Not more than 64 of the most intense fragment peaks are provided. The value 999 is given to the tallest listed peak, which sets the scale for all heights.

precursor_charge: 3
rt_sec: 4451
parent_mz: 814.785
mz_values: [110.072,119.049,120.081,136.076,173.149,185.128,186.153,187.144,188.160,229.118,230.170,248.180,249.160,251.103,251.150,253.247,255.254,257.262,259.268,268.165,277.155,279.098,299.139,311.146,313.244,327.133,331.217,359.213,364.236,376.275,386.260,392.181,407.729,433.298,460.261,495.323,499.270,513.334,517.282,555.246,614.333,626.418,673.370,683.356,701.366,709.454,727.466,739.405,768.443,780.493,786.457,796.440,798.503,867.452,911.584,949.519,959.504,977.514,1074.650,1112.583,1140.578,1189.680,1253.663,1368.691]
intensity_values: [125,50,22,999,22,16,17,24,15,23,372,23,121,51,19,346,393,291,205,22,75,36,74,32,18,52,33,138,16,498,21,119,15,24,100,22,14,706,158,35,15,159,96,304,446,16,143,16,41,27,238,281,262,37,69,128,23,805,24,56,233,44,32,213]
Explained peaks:
ion	m/z
y1+ +K[+229.1629]	376.275
y2+ +H	513.334
y3+ +L	626.418
y4+ +T	727.466
y4++	364.236
y5+ +A	798.503
y6+ +I	911.584
y7+ +Y	1074.650
y8+ +D	1189.680
b1+ +[+229.1629]-E	359.213
b2+ +T	460.261
b3+ +G	517.282
b4+ +P	614.333
b5+ +S	701.366
b7+ +LY	977.514
b8+ +Y	1140.578
b9+ +I	1253.663
b10+ +D	1368.691
y2-H2O+	495.323
y4-H2O+	709.454
y5-H2O+	780.493
b3-H2O+	499.270
b5-H2O+	683.356
b6-H2O+	796.440
b7-H2O+	959.504
a1+	331.217
a5+	673.370
a7+	949.519
a8+	1112.583
int. IA	185.128
int. ID	229.118
int. LY-CO	249.160
int. DY-CO	251.103
int. LH	251.150
int. LY	277.155
int. DY	279.098
int. YY-CO	299.139
int. YY	327.133
int. YID	392.181
int. YYID	555.246
immonium H	110.072
immonium Y	136.076
tag ion	230.170
Likeliest peptide: [+229.1629]-ETGPSLYYIDYIATLHK[+229.1629] (99%)
PTMs: a TMT 6/10/11-plex tag on the N-terminus and a TMT 6/10/11-plex tag on K17 | Monoisotopic mass: 2441.3248 Da | Source protein: Proteasome subunit beta (KIW84_025552, A0A9D4YKS7) | Protein's organism: Pisum sativum | Neutral mass: 2441.333 Da | Residues whose order the peaks leave open: L6-Y7

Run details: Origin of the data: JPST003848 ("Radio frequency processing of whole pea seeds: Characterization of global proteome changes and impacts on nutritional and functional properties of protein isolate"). Source species: Lathyrus oleraceus subsp. oleraceus. The sample: material: seed protein isolate. The digest was prepared with trypsin. Analysis was carried out on Q Exactive.